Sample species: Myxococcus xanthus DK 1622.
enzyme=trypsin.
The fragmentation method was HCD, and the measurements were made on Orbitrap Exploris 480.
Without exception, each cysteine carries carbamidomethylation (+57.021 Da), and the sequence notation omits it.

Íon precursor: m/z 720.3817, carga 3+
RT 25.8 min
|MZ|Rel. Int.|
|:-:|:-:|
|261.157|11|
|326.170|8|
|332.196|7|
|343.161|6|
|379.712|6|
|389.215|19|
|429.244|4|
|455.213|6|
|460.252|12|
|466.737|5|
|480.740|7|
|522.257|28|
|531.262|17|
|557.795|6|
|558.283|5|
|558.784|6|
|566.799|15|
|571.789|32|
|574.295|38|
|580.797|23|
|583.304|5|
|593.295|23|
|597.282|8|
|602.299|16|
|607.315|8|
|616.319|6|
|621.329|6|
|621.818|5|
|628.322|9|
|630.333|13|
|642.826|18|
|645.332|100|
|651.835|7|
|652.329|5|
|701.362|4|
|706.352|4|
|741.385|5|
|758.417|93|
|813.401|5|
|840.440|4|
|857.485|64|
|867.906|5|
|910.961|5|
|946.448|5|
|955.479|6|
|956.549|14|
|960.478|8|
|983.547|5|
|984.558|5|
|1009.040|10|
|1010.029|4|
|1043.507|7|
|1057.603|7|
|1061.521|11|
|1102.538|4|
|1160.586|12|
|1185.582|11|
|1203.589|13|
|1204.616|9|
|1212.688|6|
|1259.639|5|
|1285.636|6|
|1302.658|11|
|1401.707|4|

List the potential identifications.
AAPVEEKTEFTVVLANAGANK (0.99)

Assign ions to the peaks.
y2 = 261.16, int PVE = 326.17, y3 = 332.20, y8^2 = 379.71, y4 = 389.22, y9^2 = 429.24, int PVEE = 455.21, y5 = 460.25, y6 = 574.30, b11-H2O^2 = 593.30, b6 = 597.28, b11^2 = 602.30, b12-H2O^2 = 642.83, y7 = 645.33, b12^2 = 651.84, b13^2 = 701.36, y8-NH3 = 741.39, y8 = 758.42, y9 = 857.49, y17^2 = 910.96, b9 = 955.48, y10 = 956.55, y19^2 = 1009.04, y11 = 1057.60, b10 = 1102.54, b11-H2O = 1185.58, b11 = 1203.59, b12-NH3 = 1285.64, b12 = 1302.66, b13 = 1401.71

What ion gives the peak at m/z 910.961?
m/z 910.961 is assigned as y17^2, that is, the last 17 residues (EEKTEFTVVLANAGANK), charge 2+.